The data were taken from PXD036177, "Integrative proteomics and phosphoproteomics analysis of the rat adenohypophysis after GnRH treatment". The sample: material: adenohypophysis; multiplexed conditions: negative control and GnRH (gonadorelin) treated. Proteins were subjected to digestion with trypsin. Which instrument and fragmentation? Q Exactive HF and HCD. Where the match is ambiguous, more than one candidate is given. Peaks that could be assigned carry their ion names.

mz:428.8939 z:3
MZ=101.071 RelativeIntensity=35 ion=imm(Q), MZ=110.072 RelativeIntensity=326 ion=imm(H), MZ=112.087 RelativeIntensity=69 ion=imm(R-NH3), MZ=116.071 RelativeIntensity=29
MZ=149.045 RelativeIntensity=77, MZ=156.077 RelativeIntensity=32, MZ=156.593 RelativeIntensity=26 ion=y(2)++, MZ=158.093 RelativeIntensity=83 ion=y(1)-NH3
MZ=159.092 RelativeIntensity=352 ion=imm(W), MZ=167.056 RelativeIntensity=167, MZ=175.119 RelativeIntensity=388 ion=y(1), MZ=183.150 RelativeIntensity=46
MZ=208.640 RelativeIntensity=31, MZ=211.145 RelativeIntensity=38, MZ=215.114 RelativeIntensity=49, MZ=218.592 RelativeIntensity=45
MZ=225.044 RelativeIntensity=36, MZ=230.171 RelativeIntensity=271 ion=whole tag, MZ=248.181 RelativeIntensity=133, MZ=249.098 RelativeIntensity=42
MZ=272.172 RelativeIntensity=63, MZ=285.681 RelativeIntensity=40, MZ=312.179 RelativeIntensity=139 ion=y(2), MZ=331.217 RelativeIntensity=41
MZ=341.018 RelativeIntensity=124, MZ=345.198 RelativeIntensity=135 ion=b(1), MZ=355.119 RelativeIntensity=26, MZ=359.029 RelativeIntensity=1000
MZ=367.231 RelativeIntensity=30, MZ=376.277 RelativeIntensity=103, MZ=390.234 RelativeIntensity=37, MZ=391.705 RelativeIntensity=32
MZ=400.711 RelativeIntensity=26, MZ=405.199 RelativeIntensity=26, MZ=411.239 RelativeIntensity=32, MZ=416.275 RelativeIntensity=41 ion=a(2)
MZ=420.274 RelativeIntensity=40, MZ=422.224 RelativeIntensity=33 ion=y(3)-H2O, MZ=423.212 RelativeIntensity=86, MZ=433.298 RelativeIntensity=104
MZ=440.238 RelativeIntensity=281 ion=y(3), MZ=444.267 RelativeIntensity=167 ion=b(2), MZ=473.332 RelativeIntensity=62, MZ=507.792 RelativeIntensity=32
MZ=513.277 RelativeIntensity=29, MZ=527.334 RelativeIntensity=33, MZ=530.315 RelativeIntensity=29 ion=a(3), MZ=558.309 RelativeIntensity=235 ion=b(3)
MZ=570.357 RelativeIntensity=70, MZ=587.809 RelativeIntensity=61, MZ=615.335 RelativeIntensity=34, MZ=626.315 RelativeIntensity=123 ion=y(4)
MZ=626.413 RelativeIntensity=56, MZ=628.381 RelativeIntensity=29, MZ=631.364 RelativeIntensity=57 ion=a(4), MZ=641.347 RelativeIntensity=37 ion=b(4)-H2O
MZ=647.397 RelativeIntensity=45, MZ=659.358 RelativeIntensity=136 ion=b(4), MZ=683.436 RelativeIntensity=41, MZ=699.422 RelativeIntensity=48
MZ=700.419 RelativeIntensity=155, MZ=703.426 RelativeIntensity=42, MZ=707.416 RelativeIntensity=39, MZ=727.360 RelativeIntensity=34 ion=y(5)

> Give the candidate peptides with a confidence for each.
(+229.16)-DVNTWQHR, 99%

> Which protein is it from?
Protein O-mannose kinase (Pomk, Q4V8A9), residues 170 to 177.

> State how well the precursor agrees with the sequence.
The calculated value is m/z 428.8931, and the resulting error is +1.9 ppm.